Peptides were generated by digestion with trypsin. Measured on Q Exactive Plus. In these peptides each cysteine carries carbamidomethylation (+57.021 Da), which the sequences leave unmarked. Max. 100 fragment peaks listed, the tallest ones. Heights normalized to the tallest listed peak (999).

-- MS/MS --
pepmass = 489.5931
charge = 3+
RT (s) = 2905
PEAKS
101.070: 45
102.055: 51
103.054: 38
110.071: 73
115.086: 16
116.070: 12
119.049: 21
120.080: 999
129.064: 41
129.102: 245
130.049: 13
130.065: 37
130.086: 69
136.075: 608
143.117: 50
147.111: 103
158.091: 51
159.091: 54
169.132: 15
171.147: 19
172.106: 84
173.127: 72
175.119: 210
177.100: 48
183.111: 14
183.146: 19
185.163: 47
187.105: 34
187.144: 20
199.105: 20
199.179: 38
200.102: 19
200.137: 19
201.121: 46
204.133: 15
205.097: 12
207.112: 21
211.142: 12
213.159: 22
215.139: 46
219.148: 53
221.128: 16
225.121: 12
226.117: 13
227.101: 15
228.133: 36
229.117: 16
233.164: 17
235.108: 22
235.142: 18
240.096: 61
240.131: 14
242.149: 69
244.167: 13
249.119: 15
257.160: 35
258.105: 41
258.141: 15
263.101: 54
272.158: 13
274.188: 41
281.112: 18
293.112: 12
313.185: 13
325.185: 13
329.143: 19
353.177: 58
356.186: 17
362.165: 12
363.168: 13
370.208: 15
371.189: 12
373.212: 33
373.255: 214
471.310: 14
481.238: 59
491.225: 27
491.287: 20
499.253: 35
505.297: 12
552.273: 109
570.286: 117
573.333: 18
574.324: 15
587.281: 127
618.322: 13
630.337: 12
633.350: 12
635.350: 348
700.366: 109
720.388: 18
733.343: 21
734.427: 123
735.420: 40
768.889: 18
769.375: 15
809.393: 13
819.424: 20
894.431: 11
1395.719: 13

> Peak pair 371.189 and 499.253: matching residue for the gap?
For a gap of 128.064, the match is glutamine (Q), with residue mass 128.059.

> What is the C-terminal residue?
Arginine, written R.

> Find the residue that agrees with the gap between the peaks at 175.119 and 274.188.
The gap amounts to 99.069; the matching residue is valine (V) at residue mass 99.068.

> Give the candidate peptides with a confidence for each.
  EQIQAYVFDVVR [near certain, 99%]

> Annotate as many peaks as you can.
120.080 [immonium F] | 136.075 [immonium Y] | 635.350 [y(5)] | 373.255 [y(3)] | 175.119 [y(1)] | 734.427 [y(6)] | 570.286 [b(5)] | 552.273 [b(5)-H2O] | 172.106 [internal QA-CO] | 242.149 [internal QI] | 240.096 [b(2)-H2O] | 481.238 [b(4)-H2O] | 353.177 [b(3)-H2O] | 263.101 [internal FD] | 158.091 [y(1)-NH3] | 102.055 [a(1)] | 101.070 [immonium Q] | 274.188 [y(2)] | 258.105 [b(2)] | 257.160 [y(2)-NH3] | 499.253 [b(4)] | 235.108 [internal AY] | 207.112 [internal AY-CO] | 733.343 [b(6)] | 200.102 [internal QA] | 370.208 [internal QIQ] | 363.168 [internal QAY] | 313.185 [internal IQA] | 618.322 [y(5)-NH3] | 371.189 [b(3)]

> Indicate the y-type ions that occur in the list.
y1, y2, y3, y5 and y6.

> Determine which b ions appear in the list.
b2, b3, b4, b5 and b6.

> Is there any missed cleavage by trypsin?
None present.

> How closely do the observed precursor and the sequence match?
The m/z should be 489.5928 in theory, so the error is +0.6 ppm.